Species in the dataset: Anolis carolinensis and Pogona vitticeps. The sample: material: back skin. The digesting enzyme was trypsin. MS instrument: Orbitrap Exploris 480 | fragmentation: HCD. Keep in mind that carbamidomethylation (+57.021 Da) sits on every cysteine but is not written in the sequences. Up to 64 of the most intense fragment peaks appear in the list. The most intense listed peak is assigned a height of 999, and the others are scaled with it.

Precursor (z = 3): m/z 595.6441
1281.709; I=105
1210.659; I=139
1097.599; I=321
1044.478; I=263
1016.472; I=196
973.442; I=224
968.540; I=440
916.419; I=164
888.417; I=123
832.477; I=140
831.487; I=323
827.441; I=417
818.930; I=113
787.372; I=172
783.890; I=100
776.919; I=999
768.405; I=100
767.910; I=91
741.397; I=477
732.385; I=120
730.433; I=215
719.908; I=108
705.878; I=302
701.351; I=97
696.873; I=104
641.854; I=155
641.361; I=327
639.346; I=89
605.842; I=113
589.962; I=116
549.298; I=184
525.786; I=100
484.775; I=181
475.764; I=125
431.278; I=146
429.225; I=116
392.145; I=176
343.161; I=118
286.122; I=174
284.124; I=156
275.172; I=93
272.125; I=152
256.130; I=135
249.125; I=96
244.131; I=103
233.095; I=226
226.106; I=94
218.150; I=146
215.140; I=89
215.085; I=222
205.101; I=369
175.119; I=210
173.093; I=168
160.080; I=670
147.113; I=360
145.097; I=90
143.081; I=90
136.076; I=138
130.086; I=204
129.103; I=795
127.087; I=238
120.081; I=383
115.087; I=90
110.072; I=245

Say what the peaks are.
776.919 (y13²⁺), 741.397 (y12²⁺), 968.540 (y7), 827.441 (y14²⁺), 205.101 (a2), 641.361 (y10²⁺), 831.487 (y6), 1097.599 (y8), 705.878 (y11²⁺), 110.072 (imm H), 233.095 (b2), 215.085 (b2-H2O), 730.433 (y5), 175.119 (y1), 549.298 (y8²⁺), 484.775 (y7²⁺), 286.122 (b3-H2O), 173.093 (int TA), 272.125 (int AAE), 431.278 (y3), 1210.659 (y9), 475.764 (y7-H2O²⁺), 732.385 (y12-H2O²⁺), 343.161 (int AAEA), 589.962 (prec-NH3³⁺), 818.930 (y14-NH3²⁺), 605.842 (y9²⁺), 1281.709 (y10), 696.873 (y11-H2O²⁺), 244.131 (int TAA), 768.405 (y13-NH3²⁺), 767.910 (y13-H2O²⁺), 115.087 (int AA-CO), 143.081 (int AA), 145.097 (int TA-CO)

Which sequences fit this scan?
MTAAEALEHTWLKQR (0.99)

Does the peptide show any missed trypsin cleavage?
Uncut after K13; total 1.